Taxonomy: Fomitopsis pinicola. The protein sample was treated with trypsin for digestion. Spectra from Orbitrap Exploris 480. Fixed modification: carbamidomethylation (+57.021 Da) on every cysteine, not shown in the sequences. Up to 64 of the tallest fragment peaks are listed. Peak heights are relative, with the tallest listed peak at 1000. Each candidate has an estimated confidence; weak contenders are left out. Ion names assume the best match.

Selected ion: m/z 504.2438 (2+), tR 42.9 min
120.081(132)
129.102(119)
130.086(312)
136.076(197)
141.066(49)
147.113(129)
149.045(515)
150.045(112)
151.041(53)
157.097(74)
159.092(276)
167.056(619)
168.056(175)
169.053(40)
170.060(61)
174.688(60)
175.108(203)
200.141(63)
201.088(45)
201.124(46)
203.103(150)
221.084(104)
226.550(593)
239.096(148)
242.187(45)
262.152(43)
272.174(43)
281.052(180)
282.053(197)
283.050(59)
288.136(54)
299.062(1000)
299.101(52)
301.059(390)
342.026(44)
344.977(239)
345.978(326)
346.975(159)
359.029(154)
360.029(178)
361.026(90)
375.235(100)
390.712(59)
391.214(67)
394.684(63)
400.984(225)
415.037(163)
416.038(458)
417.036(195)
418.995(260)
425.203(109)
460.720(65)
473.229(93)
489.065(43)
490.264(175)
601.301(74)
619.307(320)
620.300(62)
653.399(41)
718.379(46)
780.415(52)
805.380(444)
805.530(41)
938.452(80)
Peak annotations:
* 159.092 = immonium W
* 175.108 = a2
* 203.103 = b2
* 262.152 = y2
* 375.235 = y3
* 394.684 = y6-NH3++
* 490.264 = y4
* 601.301 = y5-H2O
* 619.307 = y5
* 805.380 = y6
Proposed sequence: TTWEDLSR
Reliability: firm
Modifications: none | Chemical formula: C43H66N12O16 | Monoisotopic mass: 1006.4720 Da | Precursor mass error: +1.1 ppm | Matched intensity: 17% | Bond coverage: 5 of 7 | Source protein: Cytolysin (FOMPIDRAFT_82673, S8E2V8) | Measured neutral mass: 1006.473 Da | Order not shown by the fragments: S7-R8